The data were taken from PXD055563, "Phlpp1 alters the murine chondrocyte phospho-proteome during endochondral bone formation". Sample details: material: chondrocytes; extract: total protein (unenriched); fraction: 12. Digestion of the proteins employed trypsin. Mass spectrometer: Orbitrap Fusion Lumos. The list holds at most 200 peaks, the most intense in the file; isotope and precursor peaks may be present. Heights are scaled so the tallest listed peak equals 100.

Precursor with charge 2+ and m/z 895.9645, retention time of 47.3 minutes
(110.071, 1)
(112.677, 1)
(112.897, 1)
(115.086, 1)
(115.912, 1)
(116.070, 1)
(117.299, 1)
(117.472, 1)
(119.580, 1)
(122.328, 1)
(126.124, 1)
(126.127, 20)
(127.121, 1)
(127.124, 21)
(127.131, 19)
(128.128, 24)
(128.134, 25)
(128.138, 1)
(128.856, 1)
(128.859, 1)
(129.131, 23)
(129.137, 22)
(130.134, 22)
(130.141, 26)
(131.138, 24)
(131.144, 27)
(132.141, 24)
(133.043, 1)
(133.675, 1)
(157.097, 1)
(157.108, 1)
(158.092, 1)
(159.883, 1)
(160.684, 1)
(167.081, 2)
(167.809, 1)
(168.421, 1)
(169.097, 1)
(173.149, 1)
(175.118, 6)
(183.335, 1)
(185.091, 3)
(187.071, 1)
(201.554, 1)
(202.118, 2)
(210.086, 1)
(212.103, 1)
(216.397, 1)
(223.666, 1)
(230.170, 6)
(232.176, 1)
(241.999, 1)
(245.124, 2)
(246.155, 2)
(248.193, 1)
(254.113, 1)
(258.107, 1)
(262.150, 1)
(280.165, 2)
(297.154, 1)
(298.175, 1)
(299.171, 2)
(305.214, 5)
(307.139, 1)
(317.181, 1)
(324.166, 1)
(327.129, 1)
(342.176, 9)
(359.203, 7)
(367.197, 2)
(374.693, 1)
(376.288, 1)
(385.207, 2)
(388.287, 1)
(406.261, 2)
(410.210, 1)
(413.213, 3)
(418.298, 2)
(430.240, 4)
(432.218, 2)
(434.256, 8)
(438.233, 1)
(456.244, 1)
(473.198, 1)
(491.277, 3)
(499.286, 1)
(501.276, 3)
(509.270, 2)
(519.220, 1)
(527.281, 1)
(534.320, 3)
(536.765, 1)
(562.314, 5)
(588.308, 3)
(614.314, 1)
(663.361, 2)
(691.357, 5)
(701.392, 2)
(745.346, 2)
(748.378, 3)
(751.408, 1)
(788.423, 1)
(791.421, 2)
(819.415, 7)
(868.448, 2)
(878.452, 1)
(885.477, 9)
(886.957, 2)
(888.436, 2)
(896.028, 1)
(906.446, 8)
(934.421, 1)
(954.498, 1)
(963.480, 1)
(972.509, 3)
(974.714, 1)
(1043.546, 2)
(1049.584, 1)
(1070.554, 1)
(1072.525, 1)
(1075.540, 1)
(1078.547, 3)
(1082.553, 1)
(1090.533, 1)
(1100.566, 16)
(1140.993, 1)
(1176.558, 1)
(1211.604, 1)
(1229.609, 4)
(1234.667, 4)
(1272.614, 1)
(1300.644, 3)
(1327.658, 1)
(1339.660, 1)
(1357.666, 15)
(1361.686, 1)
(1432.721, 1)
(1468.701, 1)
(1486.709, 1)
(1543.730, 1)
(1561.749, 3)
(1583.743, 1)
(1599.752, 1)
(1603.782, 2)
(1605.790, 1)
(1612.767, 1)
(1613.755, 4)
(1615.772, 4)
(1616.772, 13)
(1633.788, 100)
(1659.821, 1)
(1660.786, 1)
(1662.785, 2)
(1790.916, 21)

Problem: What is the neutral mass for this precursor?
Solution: The expression (m/z − 1.00728) × 2 evaluates to 1789.914 Da.

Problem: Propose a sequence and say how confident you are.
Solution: (tmtpro)-EGAEGASPSLSAAPSR (confidence 99%)

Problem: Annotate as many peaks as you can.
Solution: y_1 at 175.118; y_2 at 262.150; y_3 at 359.203; y_4 at 430.240; y_5 at 501.276; y_6 at 588.308; y_7 at 701.392; y_8 at 788.423; y_9 at 885.477; y_10 at 972.509; y_11 at 1043.546; y_12 at 1100.566; y_13 at 1229.609; y_14 at 1300.644; y_15 at 1357.666; b_1 at 434.256; b_2 at 491.277; b_3 at 562.314; b_4 at 691.357; b_5 at 748.378; b_6 at 819.415; b_7 at 906.446; b_9 at 1090.533; b_12 at 1361.686; b_13 at 1432.721; y_1-H2O at 157.108; y_1-NH3 at 158.092; y_2-NH3 at 245.124; y_3-NH3 at 342.176; y_4-NH3 at 413.213; y_9-NH3 at 868.448; y_10-H2O at 954.498; y_12-H2O at 1082.553; y_13-H2O at 1211.604; y_15-H2O at 1339.660; b_7-H2O at 888.436; b_9-H2O at 1072.525; a_1 at 406.261; a_3 at 534.320; a_4 at 663.361; a_6 at 791.421; a_7 at 878.452; precursor-H2O^2 at 886.957; precursor at 1790.916; internal-SP-CO at 157.097; internal-SP-H2O at 167.081; internal-AP at 169.097; internal-SP at 185.091; internal-EG at 187.071; internal-GAE at 258.107; internal-PSL-H2O at 280.165; internal-PSL at 298.175; internal-SPSL at 385.207; internal-PSLSA at 456.244; internal-PSLSAA at 527.281; whole tag at 305.214; reporter ion at 126.124; reporter ion at 126.127; reporter ion at 127.121; reporter ion at 127.124; reporter ion at 127.131; reporter ion at 128.128; reporter ion at 128.134; reporter ion at 128.138; reporter ion at 129.131; reporter ion at 129.137; reporter ion at 130.134; reporter ion at 130.141; reporter ion at 131.138; reporter ion at 131.144; reporter ion at 132.141

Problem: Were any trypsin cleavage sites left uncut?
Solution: No missed sites.

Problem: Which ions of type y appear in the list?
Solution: y1, y2, y3, y4, y5, y6, y7, y8, y9, y10, y11, y12, y13, y14 and y15.